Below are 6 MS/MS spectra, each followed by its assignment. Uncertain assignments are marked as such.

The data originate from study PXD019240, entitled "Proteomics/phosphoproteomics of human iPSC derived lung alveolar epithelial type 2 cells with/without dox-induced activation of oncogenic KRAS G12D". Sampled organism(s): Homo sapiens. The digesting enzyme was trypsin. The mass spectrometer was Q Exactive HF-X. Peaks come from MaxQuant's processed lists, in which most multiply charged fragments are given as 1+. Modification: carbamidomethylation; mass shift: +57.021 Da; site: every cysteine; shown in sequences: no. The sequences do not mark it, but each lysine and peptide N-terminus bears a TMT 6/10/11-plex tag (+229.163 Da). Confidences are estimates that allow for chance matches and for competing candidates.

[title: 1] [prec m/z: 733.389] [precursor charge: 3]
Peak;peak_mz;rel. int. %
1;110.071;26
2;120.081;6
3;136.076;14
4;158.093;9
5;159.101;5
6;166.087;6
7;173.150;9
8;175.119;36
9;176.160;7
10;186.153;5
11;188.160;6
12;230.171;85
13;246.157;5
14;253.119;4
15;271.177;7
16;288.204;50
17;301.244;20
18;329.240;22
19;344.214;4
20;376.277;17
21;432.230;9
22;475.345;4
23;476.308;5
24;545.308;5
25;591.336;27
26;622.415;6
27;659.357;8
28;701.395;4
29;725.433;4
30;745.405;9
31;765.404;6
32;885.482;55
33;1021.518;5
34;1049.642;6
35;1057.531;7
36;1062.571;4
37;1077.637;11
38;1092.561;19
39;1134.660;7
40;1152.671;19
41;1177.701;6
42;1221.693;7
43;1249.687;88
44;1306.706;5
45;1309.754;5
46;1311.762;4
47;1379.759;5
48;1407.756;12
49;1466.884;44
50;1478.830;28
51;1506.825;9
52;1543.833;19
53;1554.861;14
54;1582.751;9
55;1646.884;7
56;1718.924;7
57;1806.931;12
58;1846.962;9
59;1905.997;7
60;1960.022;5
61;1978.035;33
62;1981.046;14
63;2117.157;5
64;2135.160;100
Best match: unassigned
Neutral mass: 2197.145 Da

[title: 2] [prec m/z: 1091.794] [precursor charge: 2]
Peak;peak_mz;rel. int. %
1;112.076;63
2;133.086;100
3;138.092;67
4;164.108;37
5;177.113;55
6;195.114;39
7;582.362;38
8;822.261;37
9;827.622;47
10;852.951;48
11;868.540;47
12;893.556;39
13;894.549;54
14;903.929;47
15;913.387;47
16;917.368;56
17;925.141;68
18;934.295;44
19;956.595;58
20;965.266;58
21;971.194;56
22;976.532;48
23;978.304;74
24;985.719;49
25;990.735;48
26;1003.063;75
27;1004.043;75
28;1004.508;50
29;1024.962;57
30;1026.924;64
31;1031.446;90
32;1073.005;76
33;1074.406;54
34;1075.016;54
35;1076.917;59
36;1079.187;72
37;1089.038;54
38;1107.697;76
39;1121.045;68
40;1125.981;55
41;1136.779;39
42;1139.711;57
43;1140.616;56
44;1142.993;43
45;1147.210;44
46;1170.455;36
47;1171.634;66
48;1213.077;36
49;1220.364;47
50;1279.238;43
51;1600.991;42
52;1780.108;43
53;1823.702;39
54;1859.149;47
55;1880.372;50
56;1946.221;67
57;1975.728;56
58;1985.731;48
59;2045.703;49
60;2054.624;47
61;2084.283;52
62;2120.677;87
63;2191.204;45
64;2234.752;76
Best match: unknown
Neutral mass: 2181.573 Da

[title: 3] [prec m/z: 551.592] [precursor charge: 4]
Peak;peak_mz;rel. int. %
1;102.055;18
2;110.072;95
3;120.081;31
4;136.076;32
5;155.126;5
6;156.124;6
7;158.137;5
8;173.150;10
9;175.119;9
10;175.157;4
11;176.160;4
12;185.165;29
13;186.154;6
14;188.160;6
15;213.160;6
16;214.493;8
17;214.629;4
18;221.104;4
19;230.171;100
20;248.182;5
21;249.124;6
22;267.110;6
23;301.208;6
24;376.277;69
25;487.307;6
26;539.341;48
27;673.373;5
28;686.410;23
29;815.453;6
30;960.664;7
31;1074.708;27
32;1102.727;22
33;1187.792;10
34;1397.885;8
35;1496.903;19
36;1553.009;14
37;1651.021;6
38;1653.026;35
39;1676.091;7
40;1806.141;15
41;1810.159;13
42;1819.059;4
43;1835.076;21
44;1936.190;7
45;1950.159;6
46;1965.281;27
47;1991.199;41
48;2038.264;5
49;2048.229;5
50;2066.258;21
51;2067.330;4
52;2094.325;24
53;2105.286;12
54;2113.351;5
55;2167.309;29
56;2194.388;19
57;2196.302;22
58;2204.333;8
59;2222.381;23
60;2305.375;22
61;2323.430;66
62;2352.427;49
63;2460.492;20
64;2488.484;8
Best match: none found
Neutral mass: 2202.339 Da

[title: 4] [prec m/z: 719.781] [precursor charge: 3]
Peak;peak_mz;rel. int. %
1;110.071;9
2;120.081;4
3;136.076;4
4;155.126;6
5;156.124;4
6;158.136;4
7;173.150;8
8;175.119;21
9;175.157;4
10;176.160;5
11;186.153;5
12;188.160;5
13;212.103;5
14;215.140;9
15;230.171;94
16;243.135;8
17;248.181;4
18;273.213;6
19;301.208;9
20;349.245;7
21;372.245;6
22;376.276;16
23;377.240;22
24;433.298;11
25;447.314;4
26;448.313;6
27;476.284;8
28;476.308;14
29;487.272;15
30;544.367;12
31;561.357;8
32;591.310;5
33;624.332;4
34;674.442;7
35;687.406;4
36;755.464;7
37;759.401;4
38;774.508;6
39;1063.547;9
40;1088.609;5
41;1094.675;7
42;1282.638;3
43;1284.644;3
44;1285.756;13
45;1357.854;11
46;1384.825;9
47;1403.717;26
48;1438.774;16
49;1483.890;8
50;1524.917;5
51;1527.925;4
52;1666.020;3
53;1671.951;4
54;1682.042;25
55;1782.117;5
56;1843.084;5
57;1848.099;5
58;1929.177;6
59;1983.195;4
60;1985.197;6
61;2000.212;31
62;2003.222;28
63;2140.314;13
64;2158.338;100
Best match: AAQEELGKVVIQGK
Probability: 85%
Other candidates: FVPNLPKEKLER (5%)
Another sequence also explains some of the peaks.
Intensity explained: 26%
Cleavages seen: 8 of 13
Protein's organism: Homo sapiens
Neutral mass: 2156.321 Da
Fragment annotation for the first candidate: 376.276 [y1], 433.298 [y2], 561.357 [y3], 674.442 [y4], 301.208 [b1], 372.245 [b2], 1285.756 [b8], 1384.825 [b9], 1483.890 [b10], 273.213 [a1], 230.171 [whole tag]

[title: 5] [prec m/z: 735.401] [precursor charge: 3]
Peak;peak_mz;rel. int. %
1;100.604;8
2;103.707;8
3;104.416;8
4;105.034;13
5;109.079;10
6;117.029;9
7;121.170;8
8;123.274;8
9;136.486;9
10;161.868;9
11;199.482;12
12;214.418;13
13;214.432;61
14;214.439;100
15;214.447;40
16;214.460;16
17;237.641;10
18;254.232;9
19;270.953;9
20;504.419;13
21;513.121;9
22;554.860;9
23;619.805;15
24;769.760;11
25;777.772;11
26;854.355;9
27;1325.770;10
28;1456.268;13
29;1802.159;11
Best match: no confident match
Neutral mass: 2203.181 Da

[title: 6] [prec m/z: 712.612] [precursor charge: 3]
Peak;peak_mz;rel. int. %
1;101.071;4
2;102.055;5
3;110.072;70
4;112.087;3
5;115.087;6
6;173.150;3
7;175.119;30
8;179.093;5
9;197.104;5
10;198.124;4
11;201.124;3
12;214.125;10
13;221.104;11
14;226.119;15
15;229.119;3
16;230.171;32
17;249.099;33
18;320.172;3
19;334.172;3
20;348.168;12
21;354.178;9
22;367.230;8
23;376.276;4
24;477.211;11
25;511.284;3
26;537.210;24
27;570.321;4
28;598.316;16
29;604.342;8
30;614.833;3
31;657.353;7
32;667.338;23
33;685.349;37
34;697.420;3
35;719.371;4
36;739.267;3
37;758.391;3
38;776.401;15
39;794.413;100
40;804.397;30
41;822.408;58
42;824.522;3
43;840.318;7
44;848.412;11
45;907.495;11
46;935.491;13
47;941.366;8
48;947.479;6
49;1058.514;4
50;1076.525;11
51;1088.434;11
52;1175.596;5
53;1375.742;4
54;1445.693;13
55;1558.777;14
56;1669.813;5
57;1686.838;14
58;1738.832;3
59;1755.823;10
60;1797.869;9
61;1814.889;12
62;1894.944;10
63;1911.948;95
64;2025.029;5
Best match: unidentified
Neutral mass: 2134.814 Da